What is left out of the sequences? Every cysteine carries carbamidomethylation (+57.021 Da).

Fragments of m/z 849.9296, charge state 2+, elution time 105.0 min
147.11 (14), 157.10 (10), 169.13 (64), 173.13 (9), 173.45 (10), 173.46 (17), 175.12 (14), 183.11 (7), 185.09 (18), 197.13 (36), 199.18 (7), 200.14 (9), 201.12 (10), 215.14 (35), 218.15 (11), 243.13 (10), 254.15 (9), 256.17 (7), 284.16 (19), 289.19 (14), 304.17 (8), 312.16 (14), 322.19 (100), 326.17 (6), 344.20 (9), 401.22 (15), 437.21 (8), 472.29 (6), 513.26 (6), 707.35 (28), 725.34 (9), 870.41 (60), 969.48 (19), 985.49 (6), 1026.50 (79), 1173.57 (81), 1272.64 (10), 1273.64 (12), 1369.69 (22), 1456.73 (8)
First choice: EISPVFGVYGNVDFR (50%); else ELSPVFGVYGNVDFR (50%)
I/L variants: identical fragment masses.
Precursor neutral mass: 1697.845 Da
What each peak is (top candidate): {"322.19": "y2", "1173.57": "y10", "1026.50": "y9", "169.13": "PV-CO internal", "870.41": "y7", "197.13": "PV internal", "215.14": "a2", "707.35": "y6", "1369.69": "y12", "969.48": "y8", "284.16": "SPV internal", "185.09": "SP internal", "401.22": "PVFG internal", "312.16": "b3-H2O", "175.12": "y1", "1273.64": "y11 isotope", "243.13": "b2", "201.12": "IS internal", "157.10": "GV internal", "1272.64": "y11", "344.20": "PVF internal", "173.13": "IS-CO internal", "437.21": "y3", "1456.73": "y13", "304.17": "VFG internal", "183.11": "IS-H2O internal"}

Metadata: The sample comes from Fusobacterium nucleatum subsp. nucleatum ATCC 23726. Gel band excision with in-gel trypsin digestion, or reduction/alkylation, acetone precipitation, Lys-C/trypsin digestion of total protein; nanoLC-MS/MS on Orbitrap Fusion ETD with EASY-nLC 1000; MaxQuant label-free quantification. Experimental condition: strain: ATCC 23726; material: cells; genome: NZ_CP028109.1. The protease here was trypsin. Instrument used: Orbitrap Fusion. Fragmentation used: HCD.